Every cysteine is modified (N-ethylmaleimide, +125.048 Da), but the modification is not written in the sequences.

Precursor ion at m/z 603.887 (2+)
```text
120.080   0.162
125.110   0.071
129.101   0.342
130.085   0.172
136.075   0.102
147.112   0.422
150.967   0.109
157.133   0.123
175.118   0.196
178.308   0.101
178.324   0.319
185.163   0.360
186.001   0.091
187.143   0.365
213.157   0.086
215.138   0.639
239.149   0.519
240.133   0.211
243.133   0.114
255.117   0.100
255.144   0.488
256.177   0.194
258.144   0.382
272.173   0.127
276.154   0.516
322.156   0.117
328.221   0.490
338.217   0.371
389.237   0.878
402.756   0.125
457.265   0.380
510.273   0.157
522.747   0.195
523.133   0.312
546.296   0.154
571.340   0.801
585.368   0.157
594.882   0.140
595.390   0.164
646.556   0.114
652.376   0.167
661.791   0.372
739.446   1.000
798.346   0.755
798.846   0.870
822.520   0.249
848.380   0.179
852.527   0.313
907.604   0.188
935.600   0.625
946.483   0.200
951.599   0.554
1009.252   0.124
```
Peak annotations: 175.118: y1 +R, 272.173: y2 +P, 739.446: y7, 852.527: y8 +I, 951.599: y9 +V, 256.177: b2 +VR, 822.520: b8, 935.600: b9 +I, 255.144: y2-NH3, 239.149: b2-NH3, 338.217: b3-NH3, 402.756: b8-H2O 2+, 907.604: a9, 594.882: parent-H2O 2+, 240.133: internal-VSA-H2O, 258.144: internal-VSA
Top hit: VRVIPVSAIPR (near certain, 99%)
Modifications: none
Theoretical neutral mass: 1205.7608 Da
Bond coverage: 6 of 10
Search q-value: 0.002
Neutral mass: 1205.759 Da

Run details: The study covers Yarrowia lipolytica and Rhodotorula toruloides. Conditions of this sample: strain: IFO0880; material: cells; method: label-free data-dependent acquisition, Orbitrap Fusion Lumos. Protease used: trypsin. Fragmentation technique: HCD.